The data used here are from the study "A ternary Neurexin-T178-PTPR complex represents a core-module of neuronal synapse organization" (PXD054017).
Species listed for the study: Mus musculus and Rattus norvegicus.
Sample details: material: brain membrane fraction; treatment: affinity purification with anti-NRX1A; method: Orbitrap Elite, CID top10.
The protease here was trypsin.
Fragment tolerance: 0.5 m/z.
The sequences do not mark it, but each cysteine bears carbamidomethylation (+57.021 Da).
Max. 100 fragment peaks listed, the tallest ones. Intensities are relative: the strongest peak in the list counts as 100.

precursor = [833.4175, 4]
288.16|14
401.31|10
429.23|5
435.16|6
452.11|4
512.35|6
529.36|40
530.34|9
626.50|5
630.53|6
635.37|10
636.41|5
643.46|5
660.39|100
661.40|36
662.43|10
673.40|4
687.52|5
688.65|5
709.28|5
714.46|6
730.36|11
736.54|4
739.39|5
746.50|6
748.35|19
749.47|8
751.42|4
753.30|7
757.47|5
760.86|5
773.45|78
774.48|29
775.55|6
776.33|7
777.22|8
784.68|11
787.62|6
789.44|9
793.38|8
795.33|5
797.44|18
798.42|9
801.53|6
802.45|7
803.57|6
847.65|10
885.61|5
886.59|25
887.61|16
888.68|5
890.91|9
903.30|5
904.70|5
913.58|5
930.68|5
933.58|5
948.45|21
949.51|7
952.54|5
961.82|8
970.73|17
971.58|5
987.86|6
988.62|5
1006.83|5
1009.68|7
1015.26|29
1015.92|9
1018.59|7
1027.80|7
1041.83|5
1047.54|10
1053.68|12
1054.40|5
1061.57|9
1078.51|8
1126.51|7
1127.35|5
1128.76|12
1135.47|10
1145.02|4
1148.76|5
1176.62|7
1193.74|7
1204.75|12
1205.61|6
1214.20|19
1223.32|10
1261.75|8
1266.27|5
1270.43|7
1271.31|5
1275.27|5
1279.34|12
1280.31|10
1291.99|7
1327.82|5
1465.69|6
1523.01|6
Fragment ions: {"y2": 288.16, "y3": 401.31, "y4": 529.36, "y5": 660.39, "y6": 773.45, "y7": 886.59, "y13(2+)": 784.68, "y15(2+)": 913.58, "y16(2+)": 970.73, "y19(2+)": 1135.47, "b4": 435.16, "b6": 635.37, "b7": 748.35, "b9": 948.45, "b10": 1061.57, "b11": 1176.62, "b20(2+)": 1128.76, "b23(2+)": 1279.34, "y4-17": 512.35, "b7-18": 730.36, "y4 13C": 530.34, "b6 13C": 636.41, "y5 13C": 661.40, "b7 13C": 749.47, "y6 13C": 774.48, "y7 13C": 887.61, "b9 13C": 949.51}
Best candidate: TAFDEAIAELDTLNEESYKDSTLIMQLLR with an M+1 precursor
Match confidence: 85%
Next best: other [15%]
Modifications: none
Monoisotopic mass: 3328.6385 Da
Share of listed intensity explained: 51%
Bond coverage: 16 of 28